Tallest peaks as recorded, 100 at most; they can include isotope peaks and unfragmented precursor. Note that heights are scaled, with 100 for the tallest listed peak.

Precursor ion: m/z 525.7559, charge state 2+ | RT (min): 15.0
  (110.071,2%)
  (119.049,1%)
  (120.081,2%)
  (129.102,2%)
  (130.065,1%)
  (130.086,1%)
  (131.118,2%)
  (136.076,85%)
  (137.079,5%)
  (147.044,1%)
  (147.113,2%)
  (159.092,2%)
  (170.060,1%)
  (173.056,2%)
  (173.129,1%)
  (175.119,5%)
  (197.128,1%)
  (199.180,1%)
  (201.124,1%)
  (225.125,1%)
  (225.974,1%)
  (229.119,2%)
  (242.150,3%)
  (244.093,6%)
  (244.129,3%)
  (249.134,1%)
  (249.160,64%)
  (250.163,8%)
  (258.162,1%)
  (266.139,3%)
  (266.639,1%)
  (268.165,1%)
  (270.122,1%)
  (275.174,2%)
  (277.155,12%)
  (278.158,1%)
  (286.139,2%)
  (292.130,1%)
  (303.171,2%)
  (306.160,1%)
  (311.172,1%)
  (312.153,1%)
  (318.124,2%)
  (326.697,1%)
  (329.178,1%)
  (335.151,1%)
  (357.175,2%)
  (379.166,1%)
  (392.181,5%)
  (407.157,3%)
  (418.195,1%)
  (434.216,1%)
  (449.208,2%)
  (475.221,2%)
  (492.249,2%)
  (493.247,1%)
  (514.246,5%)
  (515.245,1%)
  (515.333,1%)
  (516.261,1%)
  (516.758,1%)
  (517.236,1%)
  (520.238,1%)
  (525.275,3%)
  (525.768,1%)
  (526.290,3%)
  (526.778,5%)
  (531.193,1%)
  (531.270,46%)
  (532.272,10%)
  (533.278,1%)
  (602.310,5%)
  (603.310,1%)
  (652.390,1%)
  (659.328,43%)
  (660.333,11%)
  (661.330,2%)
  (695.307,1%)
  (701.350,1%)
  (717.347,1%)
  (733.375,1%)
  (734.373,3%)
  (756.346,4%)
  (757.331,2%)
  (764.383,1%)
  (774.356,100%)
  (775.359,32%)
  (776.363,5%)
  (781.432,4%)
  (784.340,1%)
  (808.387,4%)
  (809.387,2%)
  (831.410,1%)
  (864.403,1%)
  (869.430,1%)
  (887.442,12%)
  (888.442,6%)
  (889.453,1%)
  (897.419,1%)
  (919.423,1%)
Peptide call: YLDGAPVC[+57.0215]R
Match probability: 99%
Backbone bonds with an ion: 8 of 8
Observed mass: 1049.497 Da
Order taken from the database: none
Assignments: y1 at 175.12, y2 at 335.15, y3 at 434.22, y4 at 531.27, y4++ at 266.14, y5 at 602.31, y6 at 659.33, y7 at 774.36, y8 at 887.44, b2 at 277.16, b3 at 392.18, b4 at 449.21, b5 at 520.24, y2-NH3 at 318.12, y4-NH3 at 514.25, y7-H2O at 756.35, y7-NH3 at 757.33, y7-NH3++ at 379.17, y8-H2O at 869.43, a2 at 249.16, a5 at 492.25, precursor-NH3++ at 517.24, int DG at 173.06, int PV at 197.13, int LD-CO at 201.12, int LD at 229.12, int DGA at 244.09, int APV at 268.17, int LDG at 286.14, int LDGA at 357.18, imm. Y at 136.08, imm. Y M+1 at 137.08, a2 M+1 at 250.16, y4++ M+1 at 266.64, b2 M+1 at 278.16, y4-NH3 M+1 at 515.25, y4 M+1 at 532.27, y4 M+2 at 533.28, y5 M+1 at 603.31, y6 M+1 at 660.33, y7 M+1 at 775.36, y7 M+2 at 776.36, y8 M+1 at 888.44

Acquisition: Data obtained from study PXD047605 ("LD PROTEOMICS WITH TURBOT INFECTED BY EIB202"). The material is from Scophthalmus maximus. The proteins underwent trypsin digestion. Run on Q Exactive HF, fragmented with HCD.